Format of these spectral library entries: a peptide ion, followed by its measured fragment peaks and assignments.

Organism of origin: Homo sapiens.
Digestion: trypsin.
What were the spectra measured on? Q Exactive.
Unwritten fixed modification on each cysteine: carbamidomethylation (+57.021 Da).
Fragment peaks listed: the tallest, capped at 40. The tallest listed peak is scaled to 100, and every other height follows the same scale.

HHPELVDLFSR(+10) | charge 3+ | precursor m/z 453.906
-----
    102.055	10 = imm(E)
    110.071	36 = imm(H)
    120.081	42 = imm(F)
    136.075	7
    137.116	23
    159.092	6
    167.103	10
    178.052	11
    185.127	32 = y1
    185.165	11
    201.004	5
    201.123	16 = internal DL-28
    215.101	7 = internal VD
    227.102	10 = internal PE
    229.118	11 = internal DL
    233.165	7
    237.116	28
    247.130	11 = a2
    251.114	13 = b4^2
    253.739	5
    254.135	12
    258.098	52
    272.159	16 = y2
    275.125	100 = b2
    307.656	6 = b5^2
    397.715	7
    401.208	11
    406.019	5
    419.226	31 = y3
    501.220	21 = b4
    532.311	39 = y4
    589.309	6
    614.304	27 = b5
    629.324	7 = y5-18
    630.330	7
    647.337	57 = y5
    690.353	7
    746.407	8 = y6
    747.405	9
    1209.636	6
-----
Conf.: 99%

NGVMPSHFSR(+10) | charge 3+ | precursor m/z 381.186
-----
    85.011	23
    86.096	68
    87.055	38 = a1
    88.039	16
    92.017	15
    104.053	98 = imm(M)
    110.071	57 = imm(H)
    120.081	21 = imm(F)
    127.050	13
    129.102	17 = internal GV-28
    136.076	100
    137.116	11
    144.077	11 = a2
    157.097	14 = internal GV
    172.072	23 = b2
    176.020	12
    185.093	10 = internal PS
    185.127	42 = y1
    209.092	44
    218.139	19
    225.099	10 = internal SH
    226.119	11
    237.087	12
    249.160	37
    250.119	21
    266.665	48
    272.160	12 = y2
    278.647	46 = y4^2
    298.211	11
    315.192	63
    322.163	25 = y5^2
    370.690	70 = y6^2
    379.233	11
    395.265	10
    419.228	41 = y3
    435.270	14
    532.324	54
    556.287	25 = y4
    643.320	40 = y5
    740.372	44 = y6
-----
Conf.: 99%